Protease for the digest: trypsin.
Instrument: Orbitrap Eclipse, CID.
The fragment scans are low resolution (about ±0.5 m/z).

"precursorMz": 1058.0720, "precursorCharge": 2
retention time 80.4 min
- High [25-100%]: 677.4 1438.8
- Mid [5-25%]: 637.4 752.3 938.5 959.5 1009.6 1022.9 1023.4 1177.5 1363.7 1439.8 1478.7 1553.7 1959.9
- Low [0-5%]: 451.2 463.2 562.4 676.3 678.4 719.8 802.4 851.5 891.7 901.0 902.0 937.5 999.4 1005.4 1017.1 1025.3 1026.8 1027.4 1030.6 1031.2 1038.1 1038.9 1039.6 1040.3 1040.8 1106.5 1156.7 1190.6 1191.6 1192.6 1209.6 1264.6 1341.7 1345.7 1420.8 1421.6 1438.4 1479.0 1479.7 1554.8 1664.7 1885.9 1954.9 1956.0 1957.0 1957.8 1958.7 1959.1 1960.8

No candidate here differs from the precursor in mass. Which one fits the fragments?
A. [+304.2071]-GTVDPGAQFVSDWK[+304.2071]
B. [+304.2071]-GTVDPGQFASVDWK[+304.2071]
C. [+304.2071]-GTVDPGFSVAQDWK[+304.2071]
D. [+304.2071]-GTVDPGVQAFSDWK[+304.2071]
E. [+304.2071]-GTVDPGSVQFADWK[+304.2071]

Option: B; peptide: [+304.2071]-GTVDPGQFASVDWK[+304.2071].

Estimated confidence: almost certain
Ion assignments:
* 451.2 = y1
* 463.2 = b2
* 562.4 = b3
* 637.4 = y2
* 677.4 = b4
* 678.4 = b4 iso1
* 752.3 = y3
* 851.5 = y4
* 938.5 = y5
* 959.5 = b7
* 1009.6 = y6
* 1106.5 = b8
* 1156.7 = y7
* 1177.5 = b9
* 1264.6 = b10
* 1341.7 = y9
* 1345.7 = b11-H2O
* 1363.7 = b11
* 1420.8 = y10-H2O
* 1438.8 = y10
* 1439.8 = y10 iso1
* 1478.7 = b12
* 1553.7 = y11
* 1554.8 = y11 iso1
* 1664.7 = b13